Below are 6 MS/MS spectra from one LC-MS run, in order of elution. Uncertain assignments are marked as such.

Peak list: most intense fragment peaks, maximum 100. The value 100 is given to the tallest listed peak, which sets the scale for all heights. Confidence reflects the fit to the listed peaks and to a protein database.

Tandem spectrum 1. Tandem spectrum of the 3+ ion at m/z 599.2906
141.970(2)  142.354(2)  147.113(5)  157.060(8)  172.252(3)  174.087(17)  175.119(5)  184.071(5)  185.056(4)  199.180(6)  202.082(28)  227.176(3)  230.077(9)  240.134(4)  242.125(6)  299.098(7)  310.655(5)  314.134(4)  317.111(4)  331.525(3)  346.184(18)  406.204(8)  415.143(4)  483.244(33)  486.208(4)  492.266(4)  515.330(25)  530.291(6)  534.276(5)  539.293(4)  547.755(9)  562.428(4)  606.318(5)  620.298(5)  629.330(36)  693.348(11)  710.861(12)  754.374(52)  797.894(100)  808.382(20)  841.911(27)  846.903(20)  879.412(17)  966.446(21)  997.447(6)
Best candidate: no reliable match
Observed mass: 1794.850 Da
Part of the spectrum fits: NDSADSSIGSSR (2+), giving 175.119 y1 | 230.077 b2 | 317.111 b3 | 406.204 y4 | 606.318 y6 | 693.348 y7 | 808.382 y8 | 879.412 y9 | 966.446 y10

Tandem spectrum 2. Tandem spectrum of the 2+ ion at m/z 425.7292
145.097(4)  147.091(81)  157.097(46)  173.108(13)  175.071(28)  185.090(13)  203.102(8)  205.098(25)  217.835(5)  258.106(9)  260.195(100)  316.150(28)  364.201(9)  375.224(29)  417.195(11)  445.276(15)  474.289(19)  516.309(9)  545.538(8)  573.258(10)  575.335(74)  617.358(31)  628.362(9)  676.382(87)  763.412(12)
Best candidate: SSTDLSLK 80% or none of these 20%
Observed mass: 849.444 Da
Marked peaks: 260.195 y2 | 575.335 y5 | 676.382 y6 | 763.412 y7 | 175.071 b2 | 258.106 b3-H2O | 316.150 DLS internal | 417.195 STDL internal

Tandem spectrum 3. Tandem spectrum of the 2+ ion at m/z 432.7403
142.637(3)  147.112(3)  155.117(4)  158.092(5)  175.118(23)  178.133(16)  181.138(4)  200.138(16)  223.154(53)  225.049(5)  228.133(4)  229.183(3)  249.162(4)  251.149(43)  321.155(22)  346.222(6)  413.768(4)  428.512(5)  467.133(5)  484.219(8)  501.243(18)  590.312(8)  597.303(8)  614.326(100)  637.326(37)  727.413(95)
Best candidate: HLPDQVR 40% or none of these 60%
Observed mass: 863.466 Da
Marked peaks: 175.118 y1 | 614.326 y5 | 727.413 y6 | 251.149 b2 | 158.092 y1-NH3 | 597.303 y5-NH3 | 223.154 a2 | 200.138 QV-CO internal | 228.133 QV internal

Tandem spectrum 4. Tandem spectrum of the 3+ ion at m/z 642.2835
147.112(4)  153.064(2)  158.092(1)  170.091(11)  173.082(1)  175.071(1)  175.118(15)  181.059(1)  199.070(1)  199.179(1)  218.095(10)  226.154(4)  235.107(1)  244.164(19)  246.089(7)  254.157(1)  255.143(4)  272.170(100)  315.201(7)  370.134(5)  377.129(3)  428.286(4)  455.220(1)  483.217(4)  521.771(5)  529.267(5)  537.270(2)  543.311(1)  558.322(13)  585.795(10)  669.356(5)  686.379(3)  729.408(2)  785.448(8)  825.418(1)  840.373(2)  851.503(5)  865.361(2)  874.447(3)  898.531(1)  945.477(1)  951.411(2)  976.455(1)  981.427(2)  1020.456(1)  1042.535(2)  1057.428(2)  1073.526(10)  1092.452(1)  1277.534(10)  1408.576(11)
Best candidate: unassigned
Observed mass: 1923.829 Da

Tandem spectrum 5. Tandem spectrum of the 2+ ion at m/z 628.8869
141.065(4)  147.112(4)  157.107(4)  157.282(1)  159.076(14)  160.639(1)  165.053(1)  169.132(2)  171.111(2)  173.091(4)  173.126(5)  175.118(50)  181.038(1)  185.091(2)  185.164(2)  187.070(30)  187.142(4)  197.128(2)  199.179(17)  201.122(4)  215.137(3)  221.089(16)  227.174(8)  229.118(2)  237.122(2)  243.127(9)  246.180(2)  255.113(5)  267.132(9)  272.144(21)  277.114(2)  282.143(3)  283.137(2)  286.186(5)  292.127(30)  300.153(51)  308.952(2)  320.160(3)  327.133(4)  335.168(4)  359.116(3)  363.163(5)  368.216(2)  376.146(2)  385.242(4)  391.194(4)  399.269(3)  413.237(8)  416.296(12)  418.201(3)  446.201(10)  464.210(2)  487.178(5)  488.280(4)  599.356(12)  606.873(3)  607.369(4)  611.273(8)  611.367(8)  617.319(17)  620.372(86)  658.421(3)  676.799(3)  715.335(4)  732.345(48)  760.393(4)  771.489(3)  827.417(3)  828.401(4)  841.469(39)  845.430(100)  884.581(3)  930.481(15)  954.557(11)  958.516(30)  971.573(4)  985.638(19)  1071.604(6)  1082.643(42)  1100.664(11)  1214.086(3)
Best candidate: unknown
Observed mass: 1255.759 Da

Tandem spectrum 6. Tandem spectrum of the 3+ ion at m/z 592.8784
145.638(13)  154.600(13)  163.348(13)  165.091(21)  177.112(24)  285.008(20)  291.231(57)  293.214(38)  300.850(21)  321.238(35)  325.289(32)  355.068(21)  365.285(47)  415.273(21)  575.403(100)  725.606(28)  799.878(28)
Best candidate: not identified
Observed mass: 1775.613 Da

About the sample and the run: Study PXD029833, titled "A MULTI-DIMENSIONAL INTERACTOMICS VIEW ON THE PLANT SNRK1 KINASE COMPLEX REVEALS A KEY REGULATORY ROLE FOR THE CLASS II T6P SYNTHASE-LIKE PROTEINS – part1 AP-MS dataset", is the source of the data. Species of origin: Arabidopsis thaliana. Cleaved with trypsin.